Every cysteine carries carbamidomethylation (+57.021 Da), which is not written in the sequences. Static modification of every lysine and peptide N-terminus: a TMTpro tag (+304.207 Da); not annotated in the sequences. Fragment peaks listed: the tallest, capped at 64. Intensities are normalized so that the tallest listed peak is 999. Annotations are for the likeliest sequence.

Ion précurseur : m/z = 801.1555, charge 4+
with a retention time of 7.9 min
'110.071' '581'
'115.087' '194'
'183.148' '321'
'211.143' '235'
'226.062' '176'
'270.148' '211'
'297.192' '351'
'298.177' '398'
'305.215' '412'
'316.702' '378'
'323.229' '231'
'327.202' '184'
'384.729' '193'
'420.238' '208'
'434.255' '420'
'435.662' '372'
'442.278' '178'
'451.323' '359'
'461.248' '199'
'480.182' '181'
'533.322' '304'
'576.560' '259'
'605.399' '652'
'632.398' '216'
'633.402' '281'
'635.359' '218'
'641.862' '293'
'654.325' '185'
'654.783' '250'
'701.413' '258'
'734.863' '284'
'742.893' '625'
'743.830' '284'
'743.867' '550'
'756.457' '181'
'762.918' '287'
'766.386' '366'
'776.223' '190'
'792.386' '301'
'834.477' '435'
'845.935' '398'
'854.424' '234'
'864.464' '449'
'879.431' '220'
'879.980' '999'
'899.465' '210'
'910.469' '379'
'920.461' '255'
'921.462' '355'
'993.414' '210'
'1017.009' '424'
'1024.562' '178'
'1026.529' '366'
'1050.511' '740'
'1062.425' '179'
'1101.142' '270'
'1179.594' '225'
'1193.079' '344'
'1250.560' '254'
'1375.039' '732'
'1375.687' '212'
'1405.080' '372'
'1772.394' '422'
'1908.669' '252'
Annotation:
- y1, 451.32
- y3, 605.40
- y5, 834.48
- y11++, 743.87
- y14++, 879.43
- b1, 434.26
- b2, 533.32
- b3, 632.40
- b5, 921.46
- b6, 1050.51
- y11-H2O++, 734.86
- y23-H2O++, 1375.69
- int(PLS), 298.18
- imm(H), 110.07
- whole tag, 305.22
Plausible peptides:
#1 EVVCEEPLSPATVPGMHTEDNPGK (90%)
Modified residues: only the fixed ones; Elemental formula: C125[13C]14H223N31[15N]4O46S2; Monoisotopic mass: 3200.5979 Da; Mass error: -1.6 ppm; Matched intensity: 29%; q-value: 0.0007; Protein: Interferon gamma receptor 1 (IFNGR1, P15260); Position in protein: 319-342; Organism: Homo sapiens; Observed mass: 3200.593 Da; Order not shown by the fragments: C4-E5, P7-P10, A11-V13, P14-E19, D20-N21, P22-G23

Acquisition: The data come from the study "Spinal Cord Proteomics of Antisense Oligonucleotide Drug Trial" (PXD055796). Sample organism: Homo sapiens. Recorded for this sample: run type: fraction series; material: spinal cord tissue; extract: high-pH reversed-phase peptide fraction; fraction: 54. Peptides were generated by digestion with trypsin. Which instrument and fragmentation? Orbitrap Astral and HCD.